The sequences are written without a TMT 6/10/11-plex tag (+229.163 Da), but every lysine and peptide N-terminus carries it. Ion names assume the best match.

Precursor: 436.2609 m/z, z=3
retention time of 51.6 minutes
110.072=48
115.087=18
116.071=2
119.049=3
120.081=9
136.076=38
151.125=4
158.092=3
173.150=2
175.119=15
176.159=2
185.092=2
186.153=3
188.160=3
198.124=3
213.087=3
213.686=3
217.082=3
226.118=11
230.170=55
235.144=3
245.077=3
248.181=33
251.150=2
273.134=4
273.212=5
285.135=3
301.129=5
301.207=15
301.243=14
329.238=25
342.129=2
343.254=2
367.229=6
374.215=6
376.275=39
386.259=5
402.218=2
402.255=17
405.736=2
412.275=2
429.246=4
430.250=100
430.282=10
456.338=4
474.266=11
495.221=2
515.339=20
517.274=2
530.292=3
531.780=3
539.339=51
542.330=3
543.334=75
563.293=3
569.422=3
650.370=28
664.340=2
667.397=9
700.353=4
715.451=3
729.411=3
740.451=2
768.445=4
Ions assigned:
376.275 → y1 +K
539.339 → y2 +Y
667.397 → y3 +Q
301.207 → b1 +A
430.250 → b2 +E
543.334 → b3 +L
768.445 → b5 +PQ
650.370 → y3-NH3
374.215 → y4-NH3 2+
273.212 → a1
402.255 → a2
515.339 → a3
740.451 → a5
198.124 → internal-PQ-CO
226.118 → internal-PQ
136.076 → immonium Y
230.170 → intact tag
Sequence: AELPQYK
ID confidence: 99%
PTMs: only the fixed ones | Chemical formula: C55[13C]8H101N11[15N]2O16 | Calculated monoisotopic mass: 1305.7698 Da | Precursor mass error: -6.8 ppm | Matched intensity: 62% | Backbone bonds with an ion: 6 of 6 | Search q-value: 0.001 | From protein: Myozenin 1 (MYOZ1, F6YGN8) | Protein positions: 202-208 | Species: Equus caballus | Observed mass: 1305.761 Da | Residues the ladder does not order: none

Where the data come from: Sample source (organism): Equus caballus. Sample conditions: strain: Warmblood; material: gluteus medius muscle; mixed groups: myofibrillar myopathy and control horses in one TMT10 set; extract: RIPA buffer protein extract, tryptic peptides. The digestion used trypsin. The instrument in this experiment was Q Exactive HF.